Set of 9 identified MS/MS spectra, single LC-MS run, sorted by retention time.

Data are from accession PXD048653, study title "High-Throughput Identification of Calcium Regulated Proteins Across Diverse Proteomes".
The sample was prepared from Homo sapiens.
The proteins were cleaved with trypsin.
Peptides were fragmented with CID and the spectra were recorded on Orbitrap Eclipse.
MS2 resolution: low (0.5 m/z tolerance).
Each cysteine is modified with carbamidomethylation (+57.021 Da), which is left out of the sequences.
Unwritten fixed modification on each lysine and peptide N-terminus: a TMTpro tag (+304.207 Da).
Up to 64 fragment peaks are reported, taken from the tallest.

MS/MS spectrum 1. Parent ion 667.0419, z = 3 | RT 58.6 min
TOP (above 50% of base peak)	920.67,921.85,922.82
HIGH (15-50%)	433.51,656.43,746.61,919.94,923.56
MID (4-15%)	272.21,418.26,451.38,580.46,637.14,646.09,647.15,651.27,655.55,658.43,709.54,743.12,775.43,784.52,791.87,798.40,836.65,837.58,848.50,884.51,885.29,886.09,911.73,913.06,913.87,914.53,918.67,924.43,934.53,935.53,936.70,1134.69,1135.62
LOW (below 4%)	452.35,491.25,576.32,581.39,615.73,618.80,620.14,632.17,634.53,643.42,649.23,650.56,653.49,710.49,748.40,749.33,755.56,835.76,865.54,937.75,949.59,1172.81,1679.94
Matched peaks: b1 (418.26); y4 2+ (433.51); y1 (451.38); y1 M+1 (452.35); b3 (576.32); y2 (580.46); b9 2+ (646.09); b4-NH3 (658.43); y3 (709.54); y11 2+ (791.87); y4-NH3 (848.50); y4 (865.54); b8 (1134.69)
Likeliest peptide: LSAVCIADREEK (90%)

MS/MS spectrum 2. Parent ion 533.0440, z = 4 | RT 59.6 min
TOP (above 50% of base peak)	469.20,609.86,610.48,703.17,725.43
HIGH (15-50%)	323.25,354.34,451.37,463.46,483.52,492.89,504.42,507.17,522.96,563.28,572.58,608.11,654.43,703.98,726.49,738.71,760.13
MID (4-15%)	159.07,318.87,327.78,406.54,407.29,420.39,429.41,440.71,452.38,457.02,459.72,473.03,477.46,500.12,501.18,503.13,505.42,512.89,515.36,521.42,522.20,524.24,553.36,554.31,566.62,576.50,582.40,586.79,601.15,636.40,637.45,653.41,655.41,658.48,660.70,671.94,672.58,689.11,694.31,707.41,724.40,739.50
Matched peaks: W immonium (159.07); y4 2+ (429.41); y1 (451.37); y1 M+1 (452.38); y8 3+ (469.20); y5 2+ (473.03); y9 3+ (492.89); b2 (553.36); y7 2+ (609.86); b3-H2O (636.40); b3-H2O M+1 (637.45); b3 (654.43); b3 M+1 (655.41); y8 2+ (703.17); b4-H2O (707.41); b4 (725.43); b4 M+1 (726.49); y9 2+ (738.71)
Likeliest peptide: TFTAWCNSHLRK (99%)

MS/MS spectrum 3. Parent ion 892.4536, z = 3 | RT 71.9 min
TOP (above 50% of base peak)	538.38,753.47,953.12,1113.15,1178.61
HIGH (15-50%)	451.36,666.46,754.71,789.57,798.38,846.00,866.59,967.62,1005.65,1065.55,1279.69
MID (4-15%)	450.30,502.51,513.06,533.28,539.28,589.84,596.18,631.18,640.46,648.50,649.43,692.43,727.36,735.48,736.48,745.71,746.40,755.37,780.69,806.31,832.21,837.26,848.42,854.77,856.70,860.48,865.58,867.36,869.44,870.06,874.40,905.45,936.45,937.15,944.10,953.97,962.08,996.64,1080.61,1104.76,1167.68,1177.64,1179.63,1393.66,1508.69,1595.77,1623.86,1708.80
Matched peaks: y1 (451.36); y2 (538.38); y2 M+1 (539.28); b8 2+ (589.84); b9 2+ (640.46); y3-H2O (648.50); y3-NH3 (649.43); y3 (666.46); b4 (692.43); y4-H2O (735.48); y4 (753.47); b12-H2O 2+ (789.57); b12 2+ (798.38); b13-H2O 2+ (846.00); y5 (866.59); b14 2+ (905.45); b6 (936.45); b15-H2O 2+ (953.12); b15 2+ (962.08); y6 (967.62); b16-H2O 2+ (996.64); b16 2+ (1005.65); b7 (1065.55); y7 (1080.61); b18 2+ (1113.15); y8 (1167.68); b8 (1178.61); b8 M+1 (1179.63); b9 (1279.69); b10 (1393.66); b11 (1508.69); b12 (1595.77); b13 (1708.80)
Likeliest peptide: NSADDEELTNDSLTLSQSK (99%)

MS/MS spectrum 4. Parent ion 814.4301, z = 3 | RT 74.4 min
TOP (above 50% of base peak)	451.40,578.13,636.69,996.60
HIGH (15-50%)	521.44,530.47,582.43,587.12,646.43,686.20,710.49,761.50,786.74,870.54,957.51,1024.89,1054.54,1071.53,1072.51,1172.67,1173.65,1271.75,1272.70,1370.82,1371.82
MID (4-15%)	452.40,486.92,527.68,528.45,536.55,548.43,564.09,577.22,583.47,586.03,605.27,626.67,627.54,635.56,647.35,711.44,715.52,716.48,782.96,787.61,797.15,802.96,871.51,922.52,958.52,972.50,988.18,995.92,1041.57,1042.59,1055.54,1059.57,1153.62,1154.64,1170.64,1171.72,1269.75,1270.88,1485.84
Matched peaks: y1 (451.40); y1 M+1 (452.40); b6 2+ (486.92); b7 2+ (530.47); y6 2+ (536.55); b8-H2O 2+ (578.13); y2 (582.43); y2 M+1 (583.47); y7 2+ (586.03); b8 2+ (587.12); b9-H2O 2+ (627.54); y8 2+ (635.56); b9 2+ (636.69); b3 (646.43); b3 M+1 (647.35); b10 2+ (686.20); y3 (710.49); y3 M+1 (711.44); a4 (715.52); b12 2+ (786.74); y4 (870.54); y4 M+1 (871.51); y5 (957.51); y5 M+1 (958.52); b6 (972.50); b15 2+ (995.92); b7-H2O (1041.57); y6-NH3 (1054.54); y6-NH3 M+1 (1055.54); b7 (1059.57); y6 (1071.53); y6 M+1 (1072.51); y7-NH3 (1153.62); y7 (1170.64); b8 (1172.67); y8 (1269.75); b9 (1271.75); b9 M+1 (1272.70); b10 (1370.82)
Likeliest peptide: NLNPNDSIVVNSCQMK (99%)

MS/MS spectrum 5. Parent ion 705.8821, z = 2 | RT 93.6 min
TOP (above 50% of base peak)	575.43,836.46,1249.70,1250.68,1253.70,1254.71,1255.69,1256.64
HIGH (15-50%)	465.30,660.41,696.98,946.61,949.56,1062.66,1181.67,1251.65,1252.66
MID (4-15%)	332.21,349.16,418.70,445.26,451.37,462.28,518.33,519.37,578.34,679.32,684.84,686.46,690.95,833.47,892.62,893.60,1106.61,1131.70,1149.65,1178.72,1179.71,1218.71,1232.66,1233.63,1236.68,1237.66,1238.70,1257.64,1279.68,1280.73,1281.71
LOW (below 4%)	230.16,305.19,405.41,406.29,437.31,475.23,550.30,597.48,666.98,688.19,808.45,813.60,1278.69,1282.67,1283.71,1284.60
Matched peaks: y3-NH3 (332.21); y3 (349.16); a1 (437.31); y4-NH3 (445.26); y4 (462.28); b1 (465.30); a2 (550.30); y5 (575.43); b2 (578.34); a3 (679.32); y6-H2O (686.46); prec-H2O 2+ (696.98); a4 (808.45); y7 (833.47); b4 (836.46); y8 (946.61); b5 (949.56); b6 (1062.66); b7-H2O (1131.70); b7 (1149.65); b8-H2O (1218.71); b8 (1236.68); b8 M+1 (1237.66)
Likeliest peptide: CLEELLSSR (99%)

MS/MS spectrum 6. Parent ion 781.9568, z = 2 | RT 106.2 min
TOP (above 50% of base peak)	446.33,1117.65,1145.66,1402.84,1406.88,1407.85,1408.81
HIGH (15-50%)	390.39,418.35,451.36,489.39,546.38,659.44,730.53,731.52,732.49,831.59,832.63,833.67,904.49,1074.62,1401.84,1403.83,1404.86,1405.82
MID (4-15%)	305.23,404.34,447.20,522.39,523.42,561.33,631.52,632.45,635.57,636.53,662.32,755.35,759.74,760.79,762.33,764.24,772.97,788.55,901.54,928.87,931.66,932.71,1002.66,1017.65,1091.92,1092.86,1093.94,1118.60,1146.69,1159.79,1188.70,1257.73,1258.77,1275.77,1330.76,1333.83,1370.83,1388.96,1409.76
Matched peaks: a1 (390.39); b1 (418.35); y4 (446.33); y4 M+1 (447.20); b2 (489.39); b3 (546.38); y5 (561.33); a4 (631.52); b4 (659.44); y6 (662.32); prec-H2O 2+ (772.97); b5 (788.55); b6 (901.54); y8 (904.49); b7 (1002.66); y9 (1017.65); y10 (1074.62); b8 (1117.65); b8 M+1 (1118.60); y11 (1145.66); y11 M+1 (1146.69); b9 (1188.70); b10-H2O (1257.73); b10 (1275.77); b11-H2O (1370.83); b11 (1388.96)
Likeliest peptide: LAGLELTDASLR (99%)

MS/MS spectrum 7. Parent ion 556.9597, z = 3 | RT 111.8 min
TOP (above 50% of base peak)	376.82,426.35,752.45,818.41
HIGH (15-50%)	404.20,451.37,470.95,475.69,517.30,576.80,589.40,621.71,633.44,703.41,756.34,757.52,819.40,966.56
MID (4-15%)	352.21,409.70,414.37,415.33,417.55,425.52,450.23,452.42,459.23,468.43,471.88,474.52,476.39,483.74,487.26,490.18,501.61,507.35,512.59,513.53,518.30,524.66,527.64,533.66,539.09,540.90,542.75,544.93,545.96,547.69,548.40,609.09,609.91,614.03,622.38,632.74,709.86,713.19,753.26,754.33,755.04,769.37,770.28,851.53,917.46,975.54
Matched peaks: y5 2+ (352.21); y3 (404.20); y6 2+ (409.70); b5 2+ (426.35); y7 2+ (459.23); y4 (517.30); y4 M+1 (518.30); y8 2+ (540.90); b7 2+ (576.80); b3 (589.40); y10 2+ or b8 2+ (633.44); y5 (703.41); b4 (752.45); b4 M+1 (753.26); y6 (818.41); y6 M+1 (819.40); b5 (851.53); y7 (917.46); b6 (966.56)
Likeliest peptide: VANYVDWINDR (99%)

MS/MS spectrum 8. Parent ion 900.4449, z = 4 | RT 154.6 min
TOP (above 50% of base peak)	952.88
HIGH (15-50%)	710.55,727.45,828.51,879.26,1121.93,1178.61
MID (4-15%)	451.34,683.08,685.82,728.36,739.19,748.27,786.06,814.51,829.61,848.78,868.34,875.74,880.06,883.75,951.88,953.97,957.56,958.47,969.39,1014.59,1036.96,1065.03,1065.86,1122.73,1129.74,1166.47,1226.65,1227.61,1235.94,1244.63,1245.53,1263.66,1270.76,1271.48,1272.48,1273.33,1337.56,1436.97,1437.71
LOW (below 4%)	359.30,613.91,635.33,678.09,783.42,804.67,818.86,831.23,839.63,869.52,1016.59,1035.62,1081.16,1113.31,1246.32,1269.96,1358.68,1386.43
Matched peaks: y3 (359.30); y7 (727.45); y7 M+1 (728.36); b11 2+ (814.51); y8 (828.51); y8 M+1 (829.61); y17 2+ (848.78); b12 2+ (879.26); b13 2+ (952.88); y9 (957.56); y10 (1014.59); b15 2+ (1036.96); b16 2+ (1065.03); b17 2+ (1121.93); y11 (1129.74); y12-NH3 (1227.61); y12 (1244.63); y12 M+1 (1245.53); b22 2+ (1386.43); b23 2+ (1436.97)
Likeliest peptide: QFRPPM[Oxidation]GGYCIEFPAGLIDDGETPEAAALR (90%)

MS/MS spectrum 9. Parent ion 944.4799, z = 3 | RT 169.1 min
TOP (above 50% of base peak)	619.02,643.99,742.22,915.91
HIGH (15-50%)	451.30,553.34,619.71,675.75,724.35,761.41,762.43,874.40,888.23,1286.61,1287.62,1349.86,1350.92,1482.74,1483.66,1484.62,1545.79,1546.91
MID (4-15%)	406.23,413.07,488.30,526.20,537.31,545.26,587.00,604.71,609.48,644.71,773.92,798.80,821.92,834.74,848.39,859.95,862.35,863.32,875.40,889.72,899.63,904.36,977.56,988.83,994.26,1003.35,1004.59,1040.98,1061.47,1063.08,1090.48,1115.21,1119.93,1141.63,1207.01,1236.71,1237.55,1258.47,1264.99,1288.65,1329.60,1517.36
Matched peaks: b6 2+ (488.30); b2 (553.34); b8 2+ (619.02); y11 2+ (643.99); y13 2+ (742.22); y6 (761.41); y6 M+1 (762.43); b11 2+ (773.92); y14 2+ (798.80); b12 2+ (821.92); b5 (862.35); y7 (874.40); y7 M+1 (875.40); y8 (1003.35); b8 (1236.71); b8 M+1 (1237.55); y11 (1286.61); b21 2+ (1329.60); b9 (1349.86); b9 M+1 (1350.92); y13 (1482.74); b11 (1545.79); b11 M+1 (1546.91)
Likeliest peptide: TFPPDLNFLPVPGEELPEECAR (90%)